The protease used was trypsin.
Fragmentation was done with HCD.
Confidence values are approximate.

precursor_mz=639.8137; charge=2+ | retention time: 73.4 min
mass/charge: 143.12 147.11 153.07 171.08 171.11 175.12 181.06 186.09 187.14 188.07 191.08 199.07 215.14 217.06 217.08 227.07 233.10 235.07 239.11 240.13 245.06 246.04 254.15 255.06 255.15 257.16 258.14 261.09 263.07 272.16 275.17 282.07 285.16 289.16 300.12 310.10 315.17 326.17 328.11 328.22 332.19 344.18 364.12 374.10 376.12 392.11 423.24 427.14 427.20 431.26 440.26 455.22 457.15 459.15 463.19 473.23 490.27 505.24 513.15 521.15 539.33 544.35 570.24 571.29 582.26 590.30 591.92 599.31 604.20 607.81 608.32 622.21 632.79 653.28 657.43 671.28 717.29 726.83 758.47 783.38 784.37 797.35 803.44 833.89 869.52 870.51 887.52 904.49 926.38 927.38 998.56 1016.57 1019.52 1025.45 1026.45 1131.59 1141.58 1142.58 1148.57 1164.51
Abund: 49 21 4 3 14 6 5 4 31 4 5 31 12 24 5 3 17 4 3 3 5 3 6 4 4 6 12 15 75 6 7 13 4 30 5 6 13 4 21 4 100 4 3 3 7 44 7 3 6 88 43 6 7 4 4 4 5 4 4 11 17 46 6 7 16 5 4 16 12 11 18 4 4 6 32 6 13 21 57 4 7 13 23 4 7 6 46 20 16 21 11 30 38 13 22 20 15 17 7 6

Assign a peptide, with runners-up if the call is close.
M[Oxidation]DEETLIVGQK
Match confidence: 0.99

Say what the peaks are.
y1+ +K (147.11), y2+ +Q (275.17), y3+ +G (332.19), y4+ +V (431.26), y5+ +I (544.35), y6+ +L (657.43), y7+ +T (758.47), y8+ +E (887.52), y9+ +E (1016.57), y10+ +D (1131.59), b2+ +M[Oxidation]D (263.07), b3+ +E (392.11), b4+ +E (521.15), b5+ +T (622.21), y2-H2O+ (257.16), y2-NH3+ (258.14), y3-NH3+ (315.17), y9-H2O+ (998.56), b2-CH4SO+ (199.07), b2-H2O+ (245.06), b3-CH4SO+ (328.11), b3-H2O+ (374.10), b4-CH4SO+ (457.15), b5-H2O+ (604.20), b7-CH4SO+ (784.37), a2+ (235.07), a3+ (364.12), precursor-CH4SO++ (607.81), internal GQ (186.09), internal TL-CO (187.14), internal TL (215.14), internal VGQ (285.16), internal ETL-H2O (326.17), internal TLI (328.22), internal ETL (344.18)

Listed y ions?
y1, y2, y3, y4, y5, y6, y7, y8, y9 and y10.